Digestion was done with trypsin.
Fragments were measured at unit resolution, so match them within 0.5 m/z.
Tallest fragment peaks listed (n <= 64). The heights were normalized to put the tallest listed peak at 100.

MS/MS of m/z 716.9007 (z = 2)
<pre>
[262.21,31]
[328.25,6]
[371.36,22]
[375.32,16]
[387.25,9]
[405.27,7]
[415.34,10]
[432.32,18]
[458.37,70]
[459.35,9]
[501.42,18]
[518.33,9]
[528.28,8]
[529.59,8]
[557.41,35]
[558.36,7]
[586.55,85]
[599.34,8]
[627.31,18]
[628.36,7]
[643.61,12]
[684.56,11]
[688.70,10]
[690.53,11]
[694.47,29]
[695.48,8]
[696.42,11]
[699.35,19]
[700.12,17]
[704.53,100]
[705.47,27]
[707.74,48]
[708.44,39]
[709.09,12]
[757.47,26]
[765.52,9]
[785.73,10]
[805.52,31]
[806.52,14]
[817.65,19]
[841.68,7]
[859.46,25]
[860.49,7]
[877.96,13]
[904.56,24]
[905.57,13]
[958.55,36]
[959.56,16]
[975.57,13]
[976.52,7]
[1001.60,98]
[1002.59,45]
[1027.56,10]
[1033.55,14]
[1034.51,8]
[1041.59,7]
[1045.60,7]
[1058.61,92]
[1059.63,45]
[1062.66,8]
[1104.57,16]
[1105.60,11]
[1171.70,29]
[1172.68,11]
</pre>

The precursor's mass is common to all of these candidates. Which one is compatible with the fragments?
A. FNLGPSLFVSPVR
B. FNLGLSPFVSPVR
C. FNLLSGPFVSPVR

A
b and y ions matched: 18 for A, 16 for B and 13 for C.

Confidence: 0.99
Ions assigned: 262.21 [b_2], 371.36 [y_3], 375.32 [b_3], 415.34 [b_4-NH3], 432.32 [b_4], 458.37 [y_4], 459.35 [y_4 M+1], 501.42 [y_9 2+ or a_5], 557.41 [y_5], 558.36 [y_5 M+1], 586.55 [y_11 2+], 599.34 [b_6-NH3], 643.61 [y_12 2+], 704.53 [y_6], 705.47 [y_6 M+1], 707.74 [parent-H2O 2+], 817.65 [y_7], 859.46 [b_8-NH3], 860.49 [b_8-NH3 M+1], 904.56 [y_8], 905.57 [y_8 M+1], 958.55 [b_9-NH3], 959.56 [b_9-NH3 M+1], 975.57 [b_9], 976.52 [b_9 M+1], 1001.60 [y_9], 1002.59 [y_9 M+1], 1041.59 [y_10-NH3], 1045.60 [b_10-NH3], 1058.61 [y_10], 1059.63 [y_10 M+1], 1062.66 [b_10], 1171.70 [y_11], 1172.68 [y_11 M+1]